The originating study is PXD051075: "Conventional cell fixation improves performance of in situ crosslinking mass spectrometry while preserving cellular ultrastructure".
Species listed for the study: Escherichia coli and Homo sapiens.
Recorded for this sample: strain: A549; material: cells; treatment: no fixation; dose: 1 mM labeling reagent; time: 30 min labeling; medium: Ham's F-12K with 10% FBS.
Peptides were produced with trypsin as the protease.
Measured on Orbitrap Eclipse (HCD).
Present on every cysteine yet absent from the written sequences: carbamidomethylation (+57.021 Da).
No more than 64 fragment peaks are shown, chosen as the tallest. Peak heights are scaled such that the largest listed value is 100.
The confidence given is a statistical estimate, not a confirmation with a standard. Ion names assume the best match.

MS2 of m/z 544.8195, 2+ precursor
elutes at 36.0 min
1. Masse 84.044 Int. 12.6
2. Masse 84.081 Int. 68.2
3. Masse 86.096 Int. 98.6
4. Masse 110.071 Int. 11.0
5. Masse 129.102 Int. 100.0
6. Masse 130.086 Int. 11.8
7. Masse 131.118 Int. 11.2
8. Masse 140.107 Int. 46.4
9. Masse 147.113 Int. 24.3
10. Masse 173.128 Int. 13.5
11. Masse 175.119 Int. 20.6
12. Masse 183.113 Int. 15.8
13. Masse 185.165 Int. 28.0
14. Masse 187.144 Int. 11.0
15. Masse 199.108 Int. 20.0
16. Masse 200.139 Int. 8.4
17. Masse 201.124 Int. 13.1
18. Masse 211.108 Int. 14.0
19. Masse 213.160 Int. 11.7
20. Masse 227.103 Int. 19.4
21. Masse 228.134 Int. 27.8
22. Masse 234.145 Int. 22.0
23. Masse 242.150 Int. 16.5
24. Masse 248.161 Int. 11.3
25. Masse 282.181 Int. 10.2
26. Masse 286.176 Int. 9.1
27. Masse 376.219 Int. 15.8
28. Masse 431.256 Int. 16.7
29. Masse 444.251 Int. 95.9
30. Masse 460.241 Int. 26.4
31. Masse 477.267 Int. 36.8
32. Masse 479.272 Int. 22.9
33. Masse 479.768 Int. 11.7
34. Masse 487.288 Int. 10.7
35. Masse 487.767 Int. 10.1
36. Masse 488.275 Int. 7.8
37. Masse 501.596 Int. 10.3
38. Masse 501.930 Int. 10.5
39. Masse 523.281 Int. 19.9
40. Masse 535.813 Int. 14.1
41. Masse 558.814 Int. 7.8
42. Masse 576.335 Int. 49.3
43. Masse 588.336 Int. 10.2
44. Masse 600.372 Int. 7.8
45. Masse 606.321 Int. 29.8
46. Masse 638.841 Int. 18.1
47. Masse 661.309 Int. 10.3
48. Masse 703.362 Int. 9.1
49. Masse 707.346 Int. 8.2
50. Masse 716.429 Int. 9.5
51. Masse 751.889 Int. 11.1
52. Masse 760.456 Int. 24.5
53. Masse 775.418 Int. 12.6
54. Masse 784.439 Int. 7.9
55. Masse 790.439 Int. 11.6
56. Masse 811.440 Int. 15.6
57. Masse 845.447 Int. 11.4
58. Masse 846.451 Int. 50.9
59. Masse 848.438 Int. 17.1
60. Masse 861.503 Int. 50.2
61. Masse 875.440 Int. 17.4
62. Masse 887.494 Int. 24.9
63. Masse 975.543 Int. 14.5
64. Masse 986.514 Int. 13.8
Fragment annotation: imm. K-NH3 84.081; imm. L/I 86.096; y1-H2O+ 129.102; y1-NH3+ 130.086; y1+ 147.113; a2+ 200.139; b2-NH3+ 211.108; b2+ 228.134; y2+ 248.161; y4+ 376.219; y8++ 431.256; y5-NH3+ 460.241; y5+ 477.267; y9-H2O++ 479.272; y9-NH3++ 479.768; y9++ 488.275; precursor-H2O++ 535.813; y6+ 576.335; y7+ 760.456; y8+ 861.503; y9+ 975.543
Sequence: LNTK(prop)VTGATK
Confidence in the match: high, 90%
PTMs: propionylation on K4; Formula: C47H85N13O16; Theoretical neutral mass: 1087.6237 Da; Share of listed intensity explained: 46%; Bond coverage: 8 of 9; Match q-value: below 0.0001; Species: Homo sapiens; Measured neutral mass: 1087.624 Da